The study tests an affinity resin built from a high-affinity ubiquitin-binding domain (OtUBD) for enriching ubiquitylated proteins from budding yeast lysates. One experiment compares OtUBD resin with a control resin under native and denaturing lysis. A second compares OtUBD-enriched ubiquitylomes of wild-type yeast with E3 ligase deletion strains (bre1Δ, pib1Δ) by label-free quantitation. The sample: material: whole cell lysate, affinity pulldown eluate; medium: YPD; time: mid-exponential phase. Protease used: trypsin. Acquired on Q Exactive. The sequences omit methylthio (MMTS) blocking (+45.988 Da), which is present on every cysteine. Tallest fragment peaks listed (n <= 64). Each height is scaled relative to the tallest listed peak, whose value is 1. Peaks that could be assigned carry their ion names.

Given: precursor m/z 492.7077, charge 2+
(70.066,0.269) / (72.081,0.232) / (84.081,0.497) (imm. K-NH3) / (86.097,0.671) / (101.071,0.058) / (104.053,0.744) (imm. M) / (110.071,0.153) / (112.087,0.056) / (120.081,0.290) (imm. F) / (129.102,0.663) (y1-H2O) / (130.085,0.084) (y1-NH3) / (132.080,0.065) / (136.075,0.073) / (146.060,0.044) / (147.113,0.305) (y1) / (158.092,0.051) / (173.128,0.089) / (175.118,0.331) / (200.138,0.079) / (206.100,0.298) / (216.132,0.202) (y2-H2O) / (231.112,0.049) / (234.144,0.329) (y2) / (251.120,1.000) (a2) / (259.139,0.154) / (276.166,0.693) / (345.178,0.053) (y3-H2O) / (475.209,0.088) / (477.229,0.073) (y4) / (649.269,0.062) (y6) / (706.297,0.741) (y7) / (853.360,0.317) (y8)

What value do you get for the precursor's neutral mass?
First m/z − 1.00728, then × 2: 983.401 Da.

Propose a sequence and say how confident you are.
MFGGDNESK, probability 0.99

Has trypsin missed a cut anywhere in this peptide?
No missed sites.

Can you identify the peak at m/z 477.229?
It is y4 at m/z 477.229: the last 4 residues (NESK), charge 1+.

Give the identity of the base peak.
The ion at m/z 251.120 is a2, corresponding to the first 2 residues (MF), charge 1+, minus CO.

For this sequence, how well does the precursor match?
Theoretical m/z 492.7082; mass error -1.0 ppm.